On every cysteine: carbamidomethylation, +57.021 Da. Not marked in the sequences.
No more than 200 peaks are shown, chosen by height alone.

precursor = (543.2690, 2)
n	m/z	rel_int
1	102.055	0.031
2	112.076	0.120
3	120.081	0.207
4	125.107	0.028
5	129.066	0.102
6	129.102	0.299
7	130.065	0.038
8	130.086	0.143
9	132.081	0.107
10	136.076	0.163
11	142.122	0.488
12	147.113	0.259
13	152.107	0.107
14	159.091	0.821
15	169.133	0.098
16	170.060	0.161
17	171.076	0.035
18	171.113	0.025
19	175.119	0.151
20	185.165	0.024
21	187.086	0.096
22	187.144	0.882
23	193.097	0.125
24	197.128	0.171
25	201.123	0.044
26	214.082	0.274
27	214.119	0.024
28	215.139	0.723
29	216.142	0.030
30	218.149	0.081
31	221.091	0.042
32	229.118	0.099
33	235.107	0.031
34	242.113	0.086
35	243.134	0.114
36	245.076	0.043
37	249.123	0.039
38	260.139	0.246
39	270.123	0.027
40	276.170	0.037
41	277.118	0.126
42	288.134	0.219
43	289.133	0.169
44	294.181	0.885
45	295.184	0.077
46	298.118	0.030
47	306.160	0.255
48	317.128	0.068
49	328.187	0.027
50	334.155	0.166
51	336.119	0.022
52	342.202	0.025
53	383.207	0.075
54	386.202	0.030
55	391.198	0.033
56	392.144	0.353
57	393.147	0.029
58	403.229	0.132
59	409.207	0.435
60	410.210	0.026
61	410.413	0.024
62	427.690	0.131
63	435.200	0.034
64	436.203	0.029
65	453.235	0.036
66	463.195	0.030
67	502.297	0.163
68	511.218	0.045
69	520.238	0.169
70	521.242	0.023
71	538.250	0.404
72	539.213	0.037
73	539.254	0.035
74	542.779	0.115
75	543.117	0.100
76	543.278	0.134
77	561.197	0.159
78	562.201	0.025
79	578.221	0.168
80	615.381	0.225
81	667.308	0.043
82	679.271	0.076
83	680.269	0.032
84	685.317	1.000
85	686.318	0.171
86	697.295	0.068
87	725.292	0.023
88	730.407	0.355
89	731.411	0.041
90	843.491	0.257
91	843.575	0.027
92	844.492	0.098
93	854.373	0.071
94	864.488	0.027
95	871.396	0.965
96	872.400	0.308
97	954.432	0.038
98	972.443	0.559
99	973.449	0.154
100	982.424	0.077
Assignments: y1 +K 147.113, y2 +F 294.181, y3 +D 409.207, y4 +E 538.250, y5 +F 685.317, y6 +W 871.396, y7 +T 972.443, b2 +IT 215.139, y1-H2O 129.102, y1-NH3 130.086, y2-H2O 276.170, y3-H2O 391.198, y4-H2O 520.238, y5-H2O 667.308, y5-H2O(2+) 334.155, y6-NH3 854.373, y6-NH3(2+) 427.690, y7-H2O 954.432, b2-H2O 197.128, b3-H2O 383.207, a2 187.144, internal-ED 245.076, internal-FE-CO 249.123, internal-TW-CO 260.139, internal-TW-H2O 270.123, internal-FE 277.118, internal-TW 288.134, internal-FED 392.144, internal-TWF 435.200, internal-WFE 463.195, internal-FEDF 539.213, internal-WFED 578.221, immonium E 102.055, immonium F 120.081, immonium W 159.091, b2+i 216.142, y2+i 295.184, internal-FED+i 393.147, y3+i 410.210, y4-H2O+i 521.242, y4+i 539.254, y5+i 686.318, y6+i 872.400, y7+i 973.449
Match: ITWFEDFK [0.99]
Modified residues: none
Molecular formula: C54H72N10O14
Explained intensity: 66%
Bonds covered: 7 of 7
Measured neutral mass: 1084.523 Da

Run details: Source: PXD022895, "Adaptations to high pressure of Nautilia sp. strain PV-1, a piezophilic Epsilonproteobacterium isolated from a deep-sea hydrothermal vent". The sample originates from Nautilia sp. PV-1. The proteins had been digested by trypsin. Acquisition was done on Q Exactive HF.